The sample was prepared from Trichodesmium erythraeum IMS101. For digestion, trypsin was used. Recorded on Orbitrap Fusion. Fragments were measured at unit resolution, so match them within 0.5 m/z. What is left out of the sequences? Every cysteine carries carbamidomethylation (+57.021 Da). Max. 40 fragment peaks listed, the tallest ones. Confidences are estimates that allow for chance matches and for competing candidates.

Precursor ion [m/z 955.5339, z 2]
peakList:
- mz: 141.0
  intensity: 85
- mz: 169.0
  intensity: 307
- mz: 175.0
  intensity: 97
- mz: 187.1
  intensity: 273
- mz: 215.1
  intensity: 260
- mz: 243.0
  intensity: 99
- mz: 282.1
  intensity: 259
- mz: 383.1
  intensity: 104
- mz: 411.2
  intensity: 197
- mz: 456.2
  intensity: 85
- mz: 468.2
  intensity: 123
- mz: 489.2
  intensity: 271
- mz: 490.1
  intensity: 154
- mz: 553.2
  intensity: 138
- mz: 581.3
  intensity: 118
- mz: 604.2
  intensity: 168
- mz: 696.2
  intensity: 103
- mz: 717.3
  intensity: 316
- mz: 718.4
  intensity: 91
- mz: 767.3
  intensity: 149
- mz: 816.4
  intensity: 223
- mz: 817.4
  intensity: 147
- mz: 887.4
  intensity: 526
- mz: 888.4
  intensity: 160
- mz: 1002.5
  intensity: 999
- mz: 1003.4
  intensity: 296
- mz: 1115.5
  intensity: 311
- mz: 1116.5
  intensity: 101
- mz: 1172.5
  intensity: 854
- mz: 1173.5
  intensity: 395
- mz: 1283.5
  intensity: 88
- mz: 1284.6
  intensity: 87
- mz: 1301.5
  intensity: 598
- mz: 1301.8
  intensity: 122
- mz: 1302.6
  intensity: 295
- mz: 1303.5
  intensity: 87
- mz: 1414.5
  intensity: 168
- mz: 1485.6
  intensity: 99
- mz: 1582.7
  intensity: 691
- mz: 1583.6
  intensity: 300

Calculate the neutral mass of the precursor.
Taking the proton mass 1.00728 off the m/z and then multiplying by 2 gives 1909.053 Da.

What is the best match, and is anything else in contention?
#1 TLIPALEGIDAVIDAATAR 0.99

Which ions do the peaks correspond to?
175.0: y1 | 187.1: a2 | 215.1: b2 | 468.2: a5 | 489.2: y5 | 581.3: a6 | 604.2: y6 | 717.3: y7 | 718.4: y7 isotope | 767.3: a8 | 816.4: y8 | 817.4: y8 isotope | 887.4: y9 | 888.4: y9 isotope | 1002.5: y10 | 1003.4: y10 isotope | 1115.5: y11 | 1116.5: y11 isotope | 1172.5: y12 | 1173.5: y12 isotope | 1283.5: y13-H2O | 1301.5: y13 | 1414.5: y14 | 1485.6: y15 | 1582.7: y16 | 1583.6: y16 isotope

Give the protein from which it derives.
NmrA-like (Tery_3162, Q10ZN4), residues 57 to 75.

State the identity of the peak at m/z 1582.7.
The peak at m/z 1582.7 comes from y16, that is, the last 16 residues (PALEGIDAVIDAATAR), charge 1+.

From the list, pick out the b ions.
b2.

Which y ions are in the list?
y1, y5, y6, y7, y8, y9, y10, y11, y12, y13, y14, y15 and y16.